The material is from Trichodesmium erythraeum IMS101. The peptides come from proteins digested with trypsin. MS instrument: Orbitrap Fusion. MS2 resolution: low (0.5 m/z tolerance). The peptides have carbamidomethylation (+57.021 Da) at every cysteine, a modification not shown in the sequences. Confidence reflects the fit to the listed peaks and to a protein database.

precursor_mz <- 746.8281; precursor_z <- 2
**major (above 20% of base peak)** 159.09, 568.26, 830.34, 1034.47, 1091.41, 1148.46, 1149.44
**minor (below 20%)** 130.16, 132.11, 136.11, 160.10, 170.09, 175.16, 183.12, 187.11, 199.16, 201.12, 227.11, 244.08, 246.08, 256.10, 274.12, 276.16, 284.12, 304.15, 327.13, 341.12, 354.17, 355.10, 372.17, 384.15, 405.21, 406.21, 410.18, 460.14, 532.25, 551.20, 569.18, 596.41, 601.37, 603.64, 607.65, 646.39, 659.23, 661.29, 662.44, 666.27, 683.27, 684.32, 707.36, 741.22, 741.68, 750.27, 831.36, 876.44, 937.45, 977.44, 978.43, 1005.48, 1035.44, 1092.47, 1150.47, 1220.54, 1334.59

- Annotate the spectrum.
  - y1, 175.16
- y2, 304.15
- y3, 405.21
- y4, 568.26
- y5, 683.27
- y6, 830.34
- y7, 977.44
- y8, 1034.47
- y9, 1091.41
- y10, 1148.46
- y11, 1334.59
- y4-NH3, 551.20
- y5-NH3, 666.27
- b3-H2O, 327.13
- b4-H2O, 384.15
- Y immonium, 136.11
- y4 iso1, 569.18
- y5 iso1, 684.32
- y6 iso1, 831.36
- y7 iso1, 978.43
- y8 iso1, 1035.44
- y9 iso1, 1092.47
- y10 iso1, 1149.44

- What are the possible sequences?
  ASWGGGFFDYTER (0.99)

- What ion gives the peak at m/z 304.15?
  That's y2 at m/z 304.15, in other words the last 2 residues (ER), charge 1+.

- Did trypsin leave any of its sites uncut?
  It has none.

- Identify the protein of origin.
  NAD-dependent epimerase/dehydratase (Tery_2514, Q111V4), residues 89 to 101.